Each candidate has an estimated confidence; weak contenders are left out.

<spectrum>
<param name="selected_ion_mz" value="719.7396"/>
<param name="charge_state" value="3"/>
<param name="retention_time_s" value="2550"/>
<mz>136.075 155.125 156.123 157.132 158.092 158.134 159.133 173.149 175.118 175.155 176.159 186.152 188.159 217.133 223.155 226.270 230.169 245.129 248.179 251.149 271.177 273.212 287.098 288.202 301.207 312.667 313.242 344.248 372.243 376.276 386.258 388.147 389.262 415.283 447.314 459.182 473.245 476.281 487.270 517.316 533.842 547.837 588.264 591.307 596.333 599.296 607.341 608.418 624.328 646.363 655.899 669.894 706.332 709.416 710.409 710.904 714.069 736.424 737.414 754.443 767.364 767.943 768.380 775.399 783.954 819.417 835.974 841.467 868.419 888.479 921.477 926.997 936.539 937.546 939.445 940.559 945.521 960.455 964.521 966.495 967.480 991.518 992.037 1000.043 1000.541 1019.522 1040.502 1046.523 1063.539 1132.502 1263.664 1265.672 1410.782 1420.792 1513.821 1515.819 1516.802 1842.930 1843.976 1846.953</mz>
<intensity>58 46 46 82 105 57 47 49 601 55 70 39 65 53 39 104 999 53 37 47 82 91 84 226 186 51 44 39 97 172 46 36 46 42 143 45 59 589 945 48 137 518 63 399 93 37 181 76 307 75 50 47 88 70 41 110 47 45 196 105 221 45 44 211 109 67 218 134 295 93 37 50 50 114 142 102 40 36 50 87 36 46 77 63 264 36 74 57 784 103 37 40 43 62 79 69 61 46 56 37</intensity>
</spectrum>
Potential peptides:
- (tmt)-AADHLK(tmt)PFLDDSTLR - 99%
Mods: a TMT 6/10/11-plex tag on the N-terminus and a TMT 6/10/11-plex tag on K6; Chemical formula: C91[13C]8H159N23[15N]2O28; Calculated monoisotopic mass: 2156.1995 Da; Error: -1.2 ppm; Share of listed intensity explained: 60%; Source protein: U4/U6 small nuclear ribonucleoprotein Prp3 (PRPF3, O43395); Position in protein: 47-61; Species: Homo sapiens; Residues the ladder does not order: P7-F8, S12-T13
Annotated peaks:
y(1)-NH3: 158.092
y(1): 175.118
internal-PF-CO: 217.133
internal-HL-CO: 223.155
intact tag: 230.169
internal-PF: 245.129
internal-HL: 251.149
y(2)-NH3: 271.177
a(1): 273.212
y(2): 288.202
b(1): 301.207
b(4)++: 312.667
a(2): 344.248
b(2): 372.243
y(4): 476.281
b(3): 487.270
b(6)++: 547.837
internal-PFLDD: 588.264
y(5): 591.307
a(4): 596.333
b(4): 624.328
b(8)++: 669.894
y(6): 706.332
a(5): 709.416
y(10)++: 710.904
prec-NH3+++: 714.069
b(5): 737.414
b(10)++: 783.954
y(7): 819.417
y(12)++: 835.974
b(11)++: 841.467
b(13)-NH3++: 926.997
y(9): 1063.539
y(10): 1420.792

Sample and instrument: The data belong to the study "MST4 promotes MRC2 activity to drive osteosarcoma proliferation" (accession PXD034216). Biological source: Homo sapiens. Recorded for this sample: strain: SaOS-2; material: osteosarcoma cells; tmt mix: MST4 overexpression and empty vector control, three replicates each. Enzyme used for proteolysis: trypsin. The spectra come from Orbitrap Fusion, and fragmentation was by HCD.